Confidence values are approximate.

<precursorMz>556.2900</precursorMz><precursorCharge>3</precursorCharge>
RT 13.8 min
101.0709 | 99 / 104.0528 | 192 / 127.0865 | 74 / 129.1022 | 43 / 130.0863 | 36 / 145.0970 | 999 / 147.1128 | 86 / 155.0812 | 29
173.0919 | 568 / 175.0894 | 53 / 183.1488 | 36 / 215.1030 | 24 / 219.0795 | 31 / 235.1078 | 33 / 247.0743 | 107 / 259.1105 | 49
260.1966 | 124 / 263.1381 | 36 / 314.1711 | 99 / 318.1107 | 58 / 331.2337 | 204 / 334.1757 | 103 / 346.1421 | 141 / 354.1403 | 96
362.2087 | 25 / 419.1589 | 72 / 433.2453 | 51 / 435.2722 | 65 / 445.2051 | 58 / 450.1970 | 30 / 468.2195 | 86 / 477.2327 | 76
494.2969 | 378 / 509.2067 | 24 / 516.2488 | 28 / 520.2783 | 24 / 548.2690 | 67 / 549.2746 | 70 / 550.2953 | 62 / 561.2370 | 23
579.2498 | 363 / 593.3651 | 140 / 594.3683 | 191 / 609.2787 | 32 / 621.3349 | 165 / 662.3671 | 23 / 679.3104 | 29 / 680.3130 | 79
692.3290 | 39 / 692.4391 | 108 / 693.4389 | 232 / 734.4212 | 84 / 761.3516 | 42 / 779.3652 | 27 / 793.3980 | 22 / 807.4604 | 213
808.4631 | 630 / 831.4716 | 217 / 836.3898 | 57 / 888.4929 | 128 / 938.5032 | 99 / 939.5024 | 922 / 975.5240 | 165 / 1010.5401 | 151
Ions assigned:
ion	m/z
y3	435.2722
y4	550.2953
y5	621.3349
y6	734.4212
y7	831.4716
y8	888.4929
y9	975.5240
b3	354.1403
b5	579.2498
b6	692.3290
b7	779.3652
b8	836.3898
b5-H2O	561.2370
b7-H2O	761.3516
Imm-Q	101.0709
Ranking:
  HTDPQISGPLADLFR (confidence 0.99)
Modifications: none
Calculated mass: 1665.8475 Da
Share of listed intensity explained: 19%
Backbone bonds with an ion: 9 of 14
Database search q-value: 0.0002
Measured neutral mass: 1665.848 Da

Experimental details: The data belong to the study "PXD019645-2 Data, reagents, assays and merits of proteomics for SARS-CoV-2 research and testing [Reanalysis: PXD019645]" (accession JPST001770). Protein digestion was performed with trypsin. MS instrument: Orbitrap Fusion Lumos.